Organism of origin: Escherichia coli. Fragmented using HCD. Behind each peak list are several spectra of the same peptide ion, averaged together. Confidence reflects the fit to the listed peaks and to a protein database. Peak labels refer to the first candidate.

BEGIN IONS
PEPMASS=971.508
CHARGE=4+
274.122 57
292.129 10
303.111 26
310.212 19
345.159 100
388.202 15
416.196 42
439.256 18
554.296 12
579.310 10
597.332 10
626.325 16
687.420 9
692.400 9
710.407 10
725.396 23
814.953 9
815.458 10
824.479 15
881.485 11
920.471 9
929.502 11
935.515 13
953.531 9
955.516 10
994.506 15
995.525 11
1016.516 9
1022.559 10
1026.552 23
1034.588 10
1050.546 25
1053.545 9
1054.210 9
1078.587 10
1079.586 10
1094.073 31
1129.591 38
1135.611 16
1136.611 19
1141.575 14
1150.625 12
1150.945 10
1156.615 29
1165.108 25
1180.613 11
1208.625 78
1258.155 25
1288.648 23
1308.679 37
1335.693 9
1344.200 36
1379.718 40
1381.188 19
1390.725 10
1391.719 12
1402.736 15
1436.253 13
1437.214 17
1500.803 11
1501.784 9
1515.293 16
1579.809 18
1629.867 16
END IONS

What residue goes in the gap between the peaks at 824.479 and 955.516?
Delta = 131.037; match: methionine (M) (residue mass 131.040).

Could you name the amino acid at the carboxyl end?
Arginine, R.

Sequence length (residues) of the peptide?
Residues: 38.

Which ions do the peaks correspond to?
687.42 -> y6 | 824.48 -> y7 +H | 955.52 -> y8 +M | 1026.55 -> y9 +A | 1141.58 -> y10 +D | 1288.65 -> y11 +F | 1500.80 -> y13 +VI | 814.95 -> y14^2 +K | 1050.55 -> y19^2 | 1094.07 -> y20^2 +S | 1129.59 -> y21^2 +A | 1165.11 -> y22^2 +A | 1208.63 -> y23^2 +S | 1258.16 -> y24^2 +V | 1308.68 -> y25^2 +T | 1344.20 -> y26^2 +A | 1379.72 -> y27^2 +A | 1436.25 -> y28^2 +L | 1515.29 -> y30^2 +GT | 1579.81 -> y31^2 +E | 1053.55 -> y31^3 | 1156.62 -> y34^3 +PLV | 274.12 -> b2 +LC[Carbamidomethyl] | 345.16 -> b3 +A | 416.20 -> b4 +A | 626.33 -> b6 +PL | 725.40 -> b7 +V | 1335.69 -> y26-17^2 | 994.51 -> b10-18 | 388.20 -> a4 | 303.11 -> internal C[Carbamidomethyl]AA | 310.21 -> internal PLV | 439.26 -> internal PLVE | 597.33 -> internal PLVEGT | 815.46 -> y14^2 M+1 | 995.53 -> b10-18 M+1 | 1501.78 -> y13 M+1

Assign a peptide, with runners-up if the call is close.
{"LC[Carbamidomethyl]AAPLVEGTLAATVSAASGADIDKVIFDAMHALEAKR": "99%"}

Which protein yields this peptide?
PEP-dependent dihydroxyacetone kinase, phosphoryl donor subunit DhaM (dhaM, P37349), residues 95 to 132.

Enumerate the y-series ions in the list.
y6, y7, y8, y9, y10, y11, y13, y14, y19, y20, y21, y22, y23, y24, y25, y26, y27, y28, y30, y31 and y34.

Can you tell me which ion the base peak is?
The identity of the m/z 345.159 peak is b3: the first 3 residues (LCA), charge 1+.

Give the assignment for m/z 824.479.
The peak at m/z 824.479 is assigned to y7, which represents the last 7 residues (HALEAKR), charge 1+.